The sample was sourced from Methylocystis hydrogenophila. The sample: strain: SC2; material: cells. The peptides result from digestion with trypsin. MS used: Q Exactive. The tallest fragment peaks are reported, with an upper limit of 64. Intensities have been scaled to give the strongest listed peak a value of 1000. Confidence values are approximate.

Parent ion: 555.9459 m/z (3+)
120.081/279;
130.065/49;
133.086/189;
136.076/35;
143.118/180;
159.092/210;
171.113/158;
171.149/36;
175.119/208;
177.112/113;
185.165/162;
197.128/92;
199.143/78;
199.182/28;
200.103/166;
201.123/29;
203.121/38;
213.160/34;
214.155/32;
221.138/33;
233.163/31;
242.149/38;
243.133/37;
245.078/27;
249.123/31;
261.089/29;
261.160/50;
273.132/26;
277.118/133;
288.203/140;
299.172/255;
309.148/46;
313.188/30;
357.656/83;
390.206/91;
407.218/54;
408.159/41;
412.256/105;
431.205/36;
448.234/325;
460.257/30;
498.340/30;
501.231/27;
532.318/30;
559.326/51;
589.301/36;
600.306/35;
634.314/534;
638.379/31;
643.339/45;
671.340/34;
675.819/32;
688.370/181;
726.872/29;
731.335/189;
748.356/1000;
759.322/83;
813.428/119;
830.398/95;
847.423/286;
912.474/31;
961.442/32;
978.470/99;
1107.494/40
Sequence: VAQLFEMVNWC[Carbamidomethyl]IR
Confidence: 99%
Lower-ranked matches: nothing close
Mods: carbamidomethylation on C11
Elemental formula: C75H116N20O19S2
Error: -0.5 ppm
Cleavages seen: 11 of 12
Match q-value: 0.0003
Measured neutral mass: 1664.816 Da
Residues whose order the peaks leave open: V1-A2
Fragment assignments:
- 748.36: y5
- 634.31: y4
- 448.23: y3
- 847.42: y6
- 120.08: Imm-F
- 299.17: b3
- 159.09: Imm-W
- 175.12: y1
- 731.34: y5-NH3
- 688.37: b6
- 143.12: a2
- 200.10: int AQ
- 171.11: b2
- 288.20: y2
- 277.12: int FE
- 412.26: b4
- 978.47: y7
- 830.40: y6-NH3
- 559.33: b5
- 261.16: int LF
- 309.15: y4-NH3++
- 408.16: int FEM
- 242.15: int QL
- 431.21: y3-NH3
- 671.34: b6-NH3
- 675.82: y10-NH3++
- 214.16: int QL-CO
- 961.44: y7-NH3
- 249.12: int FE-CO
- 233.16: int LF-CO
- 313.19: int AQL
- 460.26: int AQLF
- 261.09: int EM